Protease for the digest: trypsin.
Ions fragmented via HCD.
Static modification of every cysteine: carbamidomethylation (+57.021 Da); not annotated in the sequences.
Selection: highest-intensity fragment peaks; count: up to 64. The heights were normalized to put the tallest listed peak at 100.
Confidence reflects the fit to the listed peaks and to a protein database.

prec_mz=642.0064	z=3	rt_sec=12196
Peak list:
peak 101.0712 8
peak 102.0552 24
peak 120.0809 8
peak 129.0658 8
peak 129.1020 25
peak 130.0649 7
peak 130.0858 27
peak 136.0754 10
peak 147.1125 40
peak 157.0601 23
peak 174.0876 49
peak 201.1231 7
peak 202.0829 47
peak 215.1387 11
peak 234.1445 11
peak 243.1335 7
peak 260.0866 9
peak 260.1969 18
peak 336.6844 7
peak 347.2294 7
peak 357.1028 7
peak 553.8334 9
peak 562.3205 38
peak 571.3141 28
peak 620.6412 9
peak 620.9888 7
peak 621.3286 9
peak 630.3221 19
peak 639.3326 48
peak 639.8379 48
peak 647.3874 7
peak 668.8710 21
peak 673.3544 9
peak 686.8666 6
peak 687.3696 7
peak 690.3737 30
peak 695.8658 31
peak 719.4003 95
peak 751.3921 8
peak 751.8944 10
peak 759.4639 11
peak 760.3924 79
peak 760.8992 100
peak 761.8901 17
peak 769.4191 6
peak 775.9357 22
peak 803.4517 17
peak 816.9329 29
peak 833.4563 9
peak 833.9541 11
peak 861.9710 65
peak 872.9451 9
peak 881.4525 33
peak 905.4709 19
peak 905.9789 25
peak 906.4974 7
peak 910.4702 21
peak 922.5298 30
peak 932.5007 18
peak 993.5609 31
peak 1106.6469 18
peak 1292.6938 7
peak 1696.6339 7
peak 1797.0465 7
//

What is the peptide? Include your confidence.
* NSGDITTELAYLTRELK (99%)

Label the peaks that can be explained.
102.0552 = imm(E) | 129.1020 = y1-H2O | 130.0858 = y1-NH3 | 136.0754 = imm(Y) | 147.1125 = y1 | 174.0876 = a2 | 202.0829 = b2 | 260.0866 = internal-SGD | 260.1969 = y2 | 357.1028 = b4-NH3 | 553.8334 = y9++ | 668.8710 = y11++ | 719.4003 = y12++ | 759.4639 = y6 | 775.9357 = y13++ | 833.4563 = y14++ | 833.9541 = y14++ iso1 | 861.9710 = y15++ | 905.4709 = y16++ | 905.9789 = y16++ iso1 | 922.5298 = y7 | 993.5609 = y8 | 1106.6469 = y9

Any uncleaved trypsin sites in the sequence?
Count: 1. Location: after R14.

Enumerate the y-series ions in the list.
y1, y2, y6, y7, y8, y9, y11, y12, y13, y14, y15 and y16.

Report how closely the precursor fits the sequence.
The calculated m/z is 642.0056, so the error is +1.3 ppm.

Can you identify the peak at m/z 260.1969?
The peak at m/z 260.1969 is the ion y2, which here means the last 2 residues (LK), charge 1+.